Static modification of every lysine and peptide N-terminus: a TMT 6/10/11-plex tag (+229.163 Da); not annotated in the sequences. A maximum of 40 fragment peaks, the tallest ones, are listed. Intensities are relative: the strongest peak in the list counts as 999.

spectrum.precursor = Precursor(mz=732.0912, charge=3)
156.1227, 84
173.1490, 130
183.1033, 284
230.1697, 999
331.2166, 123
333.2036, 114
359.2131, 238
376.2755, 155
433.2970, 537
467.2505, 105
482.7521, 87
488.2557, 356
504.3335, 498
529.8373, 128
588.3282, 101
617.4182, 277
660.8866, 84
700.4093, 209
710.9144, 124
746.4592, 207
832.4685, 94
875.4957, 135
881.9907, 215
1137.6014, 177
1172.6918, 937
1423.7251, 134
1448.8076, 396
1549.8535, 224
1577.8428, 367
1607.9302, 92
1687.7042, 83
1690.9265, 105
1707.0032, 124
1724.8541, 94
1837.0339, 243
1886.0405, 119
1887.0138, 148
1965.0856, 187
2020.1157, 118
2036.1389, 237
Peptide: EEVLKDFEELAGK
P(correct): 99%
Modifications: only the fixed ones
Bond coverage: 12 of 12
Order not shown by the fragments: none
Marked peaks: 376.2755: y1 +K, 433.2970: y2 +G, 504.3335: y3 +A, 617.4182: y4 +L, 746.4592: y5 +E, 875.4957: y6 +E, 1137.6014: y8 +DF, 1607.9302: y10 +LK, 1707.0032: y11 +V, 359.2131: b1 +E, 488.2557: b2 +E, 700.4093: b4 +VL, 1172.6918: b6 +KD, 1448.8076: b8 +FE, 1577.8428: b9 +E, 1690.9265: b10 +L, 331.2166: a1, 1549.8535: a9, 230.1697: whole tag

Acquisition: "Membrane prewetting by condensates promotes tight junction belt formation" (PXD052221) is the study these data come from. The sample was taken from Canis lupus familiaris. Sample conditions: strain: MDCK-II. Peptides were generated by digestion with trypsin. The instrument in this experiment was Orbitrap Fusion Lumos.